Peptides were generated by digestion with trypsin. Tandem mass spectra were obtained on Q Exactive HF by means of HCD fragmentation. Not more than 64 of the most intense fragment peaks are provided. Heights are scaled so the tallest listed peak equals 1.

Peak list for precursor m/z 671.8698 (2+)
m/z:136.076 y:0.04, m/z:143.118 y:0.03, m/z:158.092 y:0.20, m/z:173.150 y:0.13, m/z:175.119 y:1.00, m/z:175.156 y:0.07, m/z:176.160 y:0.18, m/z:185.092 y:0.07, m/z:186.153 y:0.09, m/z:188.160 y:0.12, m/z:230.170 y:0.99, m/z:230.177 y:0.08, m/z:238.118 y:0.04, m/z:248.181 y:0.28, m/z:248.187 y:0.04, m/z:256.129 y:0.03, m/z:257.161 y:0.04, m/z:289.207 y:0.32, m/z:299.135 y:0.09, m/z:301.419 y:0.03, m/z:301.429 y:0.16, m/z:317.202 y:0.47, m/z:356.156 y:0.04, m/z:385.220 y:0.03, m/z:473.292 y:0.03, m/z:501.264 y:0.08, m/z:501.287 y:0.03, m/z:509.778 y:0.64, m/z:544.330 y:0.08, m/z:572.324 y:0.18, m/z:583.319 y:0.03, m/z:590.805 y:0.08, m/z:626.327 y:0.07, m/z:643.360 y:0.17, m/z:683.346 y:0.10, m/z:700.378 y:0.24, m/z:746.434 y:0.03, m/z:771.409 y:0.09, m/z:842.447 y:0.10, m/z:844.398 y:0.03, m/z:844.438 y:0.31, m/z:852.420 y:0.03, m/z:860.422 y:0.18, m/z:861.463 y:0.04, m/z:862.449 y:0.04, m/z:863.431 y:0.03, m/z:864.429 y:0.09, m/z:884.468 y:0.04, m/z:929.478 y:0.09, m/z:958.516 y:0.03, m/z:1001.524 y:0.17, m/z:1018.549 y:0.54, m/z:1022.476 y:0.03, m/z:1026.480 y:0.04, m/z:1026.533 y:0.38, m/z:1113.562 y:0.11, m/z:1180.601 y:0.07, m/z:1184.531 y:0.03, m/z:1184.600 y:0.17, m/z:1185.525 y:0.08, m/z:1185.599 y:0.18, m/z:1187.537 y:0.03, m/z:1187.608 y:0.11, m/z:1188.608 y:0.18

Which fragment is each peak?
mz,ion
175.119,y1
771.409,y9
842.447,y10
929.478,y11
1026.533,y12
317.202,b1
501.287,b3
572.324,b4
643.360,b5
700.378,b6
884.468,b8
158.092,y1-NH3
385.220,y4-NH3
626.327,y7-NH3
683.346,y8-NH3
289.207,a1
473.292,a3
544.330,a4
238.118,int(PSA-H2O)
256.129,int(PSA)
299.135,int(GPSG)
356.156,int(PSGGG)
230.170,whole tag

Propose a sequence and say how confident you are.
{"(+229.16)-SPSAAGPSGGGLR": "99%"}

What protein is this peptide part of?
Sphingosine 1-phosphate receptor 5 (S1pr5, Q91X56), residues 340 to 352.

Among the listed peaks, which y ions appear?
y1, y9, y10, y11 and y12.

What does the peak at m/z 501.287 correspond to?
m/z 501.287 is labelled b3, which refers to the first 3 residues (SPS), charge 1+.

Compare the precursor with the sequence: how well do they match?
The calculated m/z equals 671.8675; accordingly, the error equals +3.5 ppm.